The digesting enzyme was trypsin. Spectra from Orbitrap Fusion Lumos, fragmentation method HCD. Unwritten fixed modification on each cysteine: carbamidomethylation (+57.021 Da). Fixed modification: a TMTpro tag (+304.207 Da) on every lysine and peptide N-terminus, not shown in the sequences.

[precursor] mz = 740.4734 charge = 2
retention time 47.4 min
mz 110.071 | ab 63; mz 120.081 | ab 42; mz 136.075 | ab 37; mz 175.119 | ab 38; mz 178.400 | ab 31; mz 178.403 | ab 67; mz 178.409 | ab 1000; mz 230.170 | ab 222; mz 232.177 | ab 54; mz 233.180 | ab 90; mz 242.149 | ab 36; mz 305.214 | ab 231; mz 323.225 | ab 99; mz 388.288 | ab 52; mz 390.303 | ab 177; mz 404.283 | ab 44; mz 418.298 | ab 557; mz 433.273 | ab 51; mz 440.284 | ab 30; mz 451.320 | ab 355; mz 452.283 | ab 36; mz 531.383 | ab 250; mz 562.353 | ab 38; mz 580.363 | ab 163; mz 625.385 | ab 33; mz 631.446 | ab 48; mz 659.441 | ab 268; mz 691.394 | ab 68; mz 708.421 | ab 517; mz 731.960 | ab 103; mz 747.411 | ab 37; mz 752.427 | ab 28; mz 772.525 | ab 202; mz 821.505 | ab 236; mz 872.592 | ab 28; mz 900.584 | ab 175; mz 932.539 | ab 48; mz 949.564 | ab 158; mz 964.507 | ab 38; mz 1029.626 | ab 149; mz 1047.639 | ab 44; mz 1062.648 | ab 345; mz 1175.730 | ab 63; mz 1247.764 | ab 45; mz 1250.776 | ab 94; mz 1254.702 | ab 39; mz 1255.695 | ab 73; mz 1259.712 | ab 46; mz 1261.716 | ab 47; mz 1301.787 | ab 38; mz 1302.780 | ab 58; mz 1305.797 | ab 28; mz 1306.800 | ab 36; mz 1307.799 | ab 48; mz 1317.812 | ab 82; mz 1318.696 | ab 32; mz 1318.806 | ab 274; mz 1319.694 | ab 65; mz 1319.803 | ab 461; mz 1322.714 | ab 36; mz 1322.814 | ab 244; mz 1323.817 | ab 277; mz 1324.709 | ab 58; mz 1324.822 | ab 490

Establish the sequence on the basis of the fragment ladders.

Precursor neutral mass is 1478.932 Da (m/z 740.4734, charge state 2+).

Start at 19.018 (water plus a proton) and follow the y series from the C-terminus:
y1 451.320: +432.302 = K(+304.21)
y2 580.363: +129.043 = E
y3 708.421: +128.058 = Q
y4 821.505: +113.084 = L/I
y5 949.564: +128.059 = Q
y6 1062.648: +113.084 = L/I
End of the y ladder to MH+: 417.29 = L/I with the terminal +304.21

Start at 1.007 (a proton) and follow the b series from the N-terminus:
b1 418.298: +417.291 = L/I with the terminal +304.21
b2 531.383: +113.085 = L/I
b3 659.441: +128.058 = Q
b4 772.525: +113.084 = L/I
b5 900.584: +128.059 = Q
b6 1029.626: +129.042 = E
How far from the last b ion to MH+ minus water? 432.30 = K(+304.21)

The sequence assigned to this spectrum is ILQLQEK, and its computed mass is 1478.932 Da. The mass differences alone cannot distinguish L from I.

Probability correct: 99%
Fragment assignments:
int. LQ: 242.149
intact tag: 305.214
a1: 390.303
b1: 418.298
y1: 451.320
b2: 531.383
y2-H2O: 562.353
y2: 580.363
a3: 631.446
b3: 659.441
y3-NH3: 691.394
y3: 708.421
parent-NH3(2+): 731.960
b4: 772.525
y4: 821.505
a5: 872.592
b5: 900.584
y5-NH3: 932.539
y5: 949.564
b6: 1029.626
y6: 1062.648